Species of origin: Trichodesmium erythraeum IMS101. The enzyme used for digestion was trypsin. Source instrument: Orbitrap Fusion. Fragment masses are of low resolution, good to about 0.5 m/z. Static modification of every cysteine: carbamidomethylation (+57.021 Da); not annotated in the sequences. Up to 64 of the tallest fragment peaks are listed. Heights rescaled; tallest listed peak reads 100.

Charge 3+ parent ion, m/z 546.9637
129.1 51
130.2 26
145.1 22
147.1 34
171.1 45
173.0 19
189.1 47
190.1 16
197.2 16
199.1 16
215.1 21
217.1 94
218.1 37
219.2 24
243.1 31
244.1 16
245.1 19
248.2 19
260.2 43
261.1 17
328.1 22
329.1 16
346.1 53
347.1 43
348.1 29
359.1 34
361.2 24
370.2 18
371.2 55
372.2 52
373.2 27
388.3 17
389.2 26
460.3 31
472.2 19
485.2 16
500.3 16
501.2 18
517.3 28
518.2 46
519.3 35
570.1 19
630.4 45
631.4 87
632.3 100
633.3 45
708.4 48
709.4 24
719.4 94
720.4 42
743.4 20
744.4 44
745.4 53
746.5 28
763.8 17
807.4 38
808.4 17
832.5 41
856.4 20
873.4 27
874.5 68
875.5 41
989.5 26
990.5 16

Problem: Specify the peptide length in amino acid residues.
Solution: It contains 15 residues.

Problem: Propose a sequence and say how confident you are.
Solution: {"MKEYGVVISGDVITK": "99%"}

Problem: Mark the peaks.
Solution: {"y1-H2O": 129.1, "y1": 147.1, "b2-NH3": 243.1, "y2": 248.2, "b2": 260.2, "y3": 361.2, "b3-H2O": 371.2, "b3": 389.2, "y4": 460.3, "y6": 632.3, "y6 M+1": 633.3, "b6": 708.4, "b6 M+1": 709.4, "y7": 719.4, "y7 M+1": 720.4, "b7": 807.4, "b7 M+1": 808.4, "y8": 832.5, "b9-H2O": 989.5, "b9-H2O M+1": 990.5}

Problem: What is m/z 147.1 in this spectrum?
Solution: The peak at m/z 147.1 comes from y1, that is, the last residue (K), charge 1+.